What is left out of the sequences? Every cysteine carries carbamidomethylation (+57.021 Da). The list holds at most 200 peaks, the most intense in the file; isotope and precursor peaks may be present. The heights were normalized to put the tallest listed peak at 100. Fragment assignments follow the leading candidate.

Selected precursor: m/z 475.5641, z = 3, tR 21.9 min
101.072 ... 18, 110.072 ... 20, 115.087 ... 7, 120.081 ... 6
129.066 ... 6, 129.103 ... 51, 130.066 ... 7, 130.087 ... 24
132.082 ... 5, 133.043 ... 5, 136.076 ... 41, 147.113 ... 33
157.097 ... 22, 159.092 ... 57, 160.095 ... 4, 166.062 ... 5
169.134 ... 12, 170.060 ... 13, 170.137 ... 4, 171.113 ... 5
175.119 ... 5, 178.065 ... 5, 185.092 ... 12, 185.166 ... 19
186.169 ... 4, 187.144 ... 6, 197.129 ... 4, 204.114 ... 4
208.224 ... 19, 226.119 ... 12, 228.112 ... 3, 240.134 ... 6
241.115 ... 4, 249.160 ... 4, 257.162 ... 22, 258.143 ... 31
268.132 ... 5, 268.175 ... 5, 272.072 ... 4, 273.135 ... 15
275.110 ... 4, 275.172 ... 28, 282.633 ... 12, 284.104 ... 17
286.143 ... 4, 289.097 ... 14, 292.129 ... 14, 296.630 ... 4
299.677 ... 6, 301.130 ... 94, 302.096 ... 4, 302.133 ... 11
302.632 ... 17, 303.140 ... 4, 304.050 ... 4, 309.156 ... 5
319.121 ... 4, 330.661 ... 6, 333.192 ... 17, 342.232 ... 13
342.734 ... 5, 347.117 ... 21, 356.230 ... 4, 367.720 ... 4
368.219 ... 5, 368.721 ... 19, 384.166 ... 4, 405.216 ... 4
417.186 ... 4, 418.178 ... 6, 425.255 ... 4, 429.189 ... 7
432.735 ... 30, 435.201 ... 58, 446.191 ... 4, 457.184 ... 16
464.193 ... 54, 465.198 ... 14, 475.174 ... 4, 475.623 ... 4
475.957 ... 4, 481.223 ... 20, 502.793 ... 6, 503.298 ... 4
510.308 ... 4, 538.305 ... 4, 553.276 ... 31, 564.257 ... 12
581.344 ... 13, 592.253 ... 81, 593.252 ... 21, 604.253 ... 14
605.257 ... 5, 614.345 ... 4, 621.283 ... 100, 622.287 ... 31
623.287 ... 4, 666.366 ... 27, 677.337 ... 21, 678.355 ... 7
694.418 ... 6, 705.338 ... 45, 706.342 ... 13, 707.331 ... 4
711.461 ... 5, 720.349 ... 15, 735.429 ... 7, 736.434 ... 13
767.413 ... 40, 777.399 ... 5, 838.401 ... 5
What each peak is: 147.113 y1 +K, 275.172 y2 +Q, 435.201 y3 +C, 621.283 y4 +W, 720.349 y5 +V, 301.130 b2 +YH, 464.193 b3 +Y, 592.253 b4 +Q, 296.630 b4 2+, 705.338 b5 +L, 129.103 y1-H2O, 130.087 y1-NH3, 257.162 y2-H2O, 258.143 y2-NH3, 418.178 y3-NH3, 604.253 y4-NH3, 302.632 y4-NH3 2+, 273.135 a2, 564.257 a4, 677.337 a5, 289.097 int(CQ), 292.129 int(YQ), 319.121 int(WC-CO), 347.117 int(WC), 405.216 int(YQL), 429.189 int(HYQ), 475.174 int(WCQ), 101.072 Imm-Q, 110.072 Imm-H, 133.043 Imm-C(cam), 136.076 Imm-Y, 159.092 Imm-W, 160.095 Imm-W M+1, 302.133 b2 M+1, 465.198 b3 M+1, 593.252 b4 M+1, 605.257 y4-NH3 M+1, 622.287 y4 M+1, 623.287 y4 M+2, 706.342 b5 M+1
Potential peptides:
1. YHYQLVWCQK 99%
Modified residues: only the fixed ones
Molecular formula: C67H93N17O16S
Calculated monoisotopic mass: 1423.6707 Da
Error: -0.2 ppm
Matched intensity: 62%
Bond coverage: 8 of 9
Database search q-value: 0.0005
From protein: Beta-galactosidase (lacZ, P00722)
Location: 1015-1024

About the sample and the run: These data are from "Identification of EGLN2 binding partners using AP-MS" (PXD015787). Origin (species): Homo sapiens. Recorded for this sample: material: cell lysate GST pull-down; extract: GST affinity purification, tryptic peptides. Protease: trypsin. For these measurements the instrument was Q Exactive and fragmentation was done by HCD.